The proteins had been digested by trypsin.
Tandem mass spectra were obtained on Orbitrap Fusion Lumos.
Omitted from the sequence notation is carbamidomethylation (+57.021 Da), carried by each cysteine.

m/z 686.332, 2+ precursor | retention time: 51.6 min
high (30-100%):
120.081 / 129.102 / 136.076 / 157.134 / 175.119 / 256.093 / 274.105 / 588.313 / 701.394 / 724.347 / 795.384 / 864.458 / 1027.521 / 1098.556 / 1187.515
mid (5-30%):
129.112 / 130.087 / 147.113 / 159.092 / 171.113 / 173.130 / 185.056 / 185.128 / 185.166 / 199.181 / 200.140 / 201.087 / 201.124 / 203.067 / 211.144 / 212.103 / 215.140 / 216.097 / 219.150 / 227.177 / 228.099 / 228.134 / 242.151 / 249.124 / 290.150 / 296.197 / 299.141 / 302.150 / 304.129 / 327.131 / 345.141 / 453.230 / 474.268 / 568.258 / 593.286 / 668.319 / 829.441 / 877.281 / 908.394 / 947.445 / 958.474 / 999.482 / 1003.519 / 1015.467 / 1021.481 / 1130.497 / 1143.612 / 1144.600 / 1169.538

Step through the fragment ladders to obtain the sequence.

Charge 2+ and m/z 686.332 put the neutral mass of the precursor at 1370.649 Da.

The y ladder begins at 19.018 (water plus a proton) and is read from the C-terminus:
y1 175.119: +156.101 = R
y2 290.150: +115.031 = D
y4 474.268: +184.118 = a mass that would fit A + L/I
y5 588.313: +114.045 = N
y6 701.394: +113.081 = L/I
y7 864.458: +163.064 = Y
y8 1027.521: +163.063 = Y
y9 1098.556: +71.035 = A
Difference between MH+ and the last y ion: 273.10 = a mass that would fit C(+57.02) + L/I, or S + W

b-ion series, N-terminus onward, starting at 1.007 (a proton):
b2 203.067: +202.060 = a mass that would fit A + M, or D + S
b3 274.105: +71.038 = A
b4 345.141: +71.036 = A

Reading, N- to C-terminus: <gap 202.060>AAYYLN<gap 184.118>DR (unresolved stretches are given as masses). Any L could be I.

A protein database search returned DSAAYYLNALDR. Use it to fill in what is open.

- DS: calculated 202.059, observed 202.060
- AL: calculated 184.121, observed 184.118
Peptide mass: 1370.647 Da (calculated).

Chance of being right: 99%
Peaks accounted for:
ion	m/z
immonium R	129.112
immonium Y	136.076
internal AL-CO	157.134
y1+	175.119
b2-H2O+	185.056
internal AL	185.128
internal LN-CO	200.140
b2+	203.067
internal LN	228.134
b3-H2O+	256.093
b3+	274.105
y2+	290.150
b4-H2O+	327.131
b4+	345.141
y4+	474.268
y5+	588.313
y6+	701.394
y7+	864.458
y8+	1027.521
y9+	1098.556